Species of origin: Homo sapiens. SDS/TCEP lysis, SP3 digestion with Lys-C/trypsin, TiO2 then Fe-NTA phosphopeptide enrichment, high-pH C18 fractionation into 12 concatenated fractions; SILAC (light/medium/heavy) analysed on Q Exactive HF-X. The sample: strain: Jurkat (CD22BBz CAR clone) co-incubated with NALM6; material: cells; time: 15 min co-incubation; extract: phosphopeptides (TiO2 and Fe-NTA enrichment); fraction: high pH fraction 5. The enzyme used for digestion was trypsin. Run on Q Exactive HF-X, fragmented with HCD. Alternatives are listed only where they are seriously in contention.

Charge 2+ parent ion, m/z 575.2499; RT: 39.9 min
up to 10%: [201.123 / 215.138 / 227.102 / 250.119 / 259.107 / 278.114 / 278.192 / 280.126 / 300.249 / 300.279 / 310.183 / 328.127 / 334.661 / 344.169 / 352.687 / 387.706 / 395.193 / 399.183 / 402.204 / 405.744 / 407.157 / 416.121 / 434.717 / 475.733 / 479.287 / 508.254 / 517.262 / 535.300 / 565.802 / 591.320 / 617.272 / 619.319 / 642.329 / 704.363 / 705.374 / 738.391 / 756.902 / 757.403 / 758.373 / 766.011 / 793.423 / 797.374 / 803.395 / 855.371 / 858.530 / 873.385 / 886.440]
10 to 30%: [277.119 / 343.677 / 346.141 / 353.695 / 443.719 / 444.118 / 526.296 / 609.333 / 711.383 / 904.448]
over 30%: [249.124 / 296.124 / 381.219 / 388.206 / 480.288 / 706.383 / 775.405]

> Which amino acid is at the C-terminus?
The residue is arginine (R).

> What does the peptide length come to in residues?
A total of 9 residues.

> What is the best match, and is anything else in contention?
FES[Phospho]PEVAER[Label:13C(6)] (secure)

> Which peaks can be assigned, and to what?
int(PE) = 227.102, a2 = 249.124, b2-H2O = 259.107, b2 = 277.119, y2 = 310.183, b3-H3PO4 = 346.141, y6^2+ = 353.695, y3 = 381.219, y7-H3PO4^2+ = 388.206, a3 = 416.121, b3 = 444.118, y4 = 480.288, y5-H2O = 591.320, y5 = 609.333, y6 = 706.383, y7-H3PO4 = 775.405, y7-H2O = 855.371, y7 = 873.385, y8-H3PO4 = 904.448

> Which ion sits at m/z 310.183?
Identity of m/z 310.183: y2 - the last 2 residues (ER), charge 1+.

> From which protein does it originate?
Heterogeneous nuclear ribonucleoprotein M (HNRNPM, P52272), residues 699 to 707.

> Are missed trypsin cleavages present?
The peptide contains none.

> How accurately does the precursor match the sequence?
The m/z calculates to 575.2496, so the error is +0.5 ppm.